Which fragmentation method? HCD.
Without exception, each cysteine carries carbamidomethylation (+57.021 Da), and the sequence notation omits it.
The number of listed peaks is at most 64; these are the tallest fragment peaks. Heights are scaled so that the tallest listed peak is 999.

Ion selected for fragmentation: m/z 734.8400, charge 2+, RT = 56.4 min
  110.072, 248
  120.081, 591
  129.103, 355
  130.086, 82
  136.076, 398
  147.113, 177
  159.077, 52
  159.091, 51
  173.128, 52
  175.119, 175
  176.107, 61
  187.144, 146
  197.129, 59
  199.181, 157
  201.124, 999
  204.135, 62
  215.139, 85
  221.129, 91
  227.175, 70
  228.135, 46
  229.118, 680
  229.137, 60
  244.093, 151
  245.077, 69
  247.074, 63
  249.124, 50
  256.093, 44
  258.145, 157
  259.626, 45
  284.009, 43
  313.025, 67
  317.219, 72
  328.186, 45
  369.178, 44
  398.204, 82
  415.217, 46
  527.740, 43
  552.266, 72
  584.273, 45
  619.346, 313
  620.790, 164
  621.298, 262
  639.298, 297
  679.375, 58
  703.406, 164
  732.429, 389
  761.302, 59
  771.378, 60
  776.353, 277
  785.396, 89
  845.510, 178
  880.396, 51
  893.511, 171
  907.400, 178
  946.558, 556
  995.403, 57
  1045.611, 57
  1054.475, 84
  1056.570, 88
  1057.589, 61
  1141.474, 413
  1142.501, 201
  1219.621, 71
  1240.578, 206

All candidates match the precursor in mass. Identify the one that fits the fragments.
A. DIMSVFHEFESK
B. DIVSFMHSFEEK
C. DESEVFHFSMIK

Answer B: DIVSFMHSFEEK. The b and y ions that match come to 6 for A, 12 for B and 2 for C.

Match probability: 0.99
Identified fragments: 147.113: y1 +K, 552.266: y4 +FEE, 639.298: y5 +S, 776.353: y6 +H, 907.400: y7 +M, 1054.475: y8 +F, 527.740: y8^2, 1240.578: y10 +VS, 620.790: y10^2, 229.118: b2 +DI, 328.186: b3 +V, 415.217: b4 +S, 129.103: y1-18, 130.086: y1-17, 258.145: y2-18, 621.298: y5-18, 201.124: a2, 110.072: H immonium, 120.081: F immonium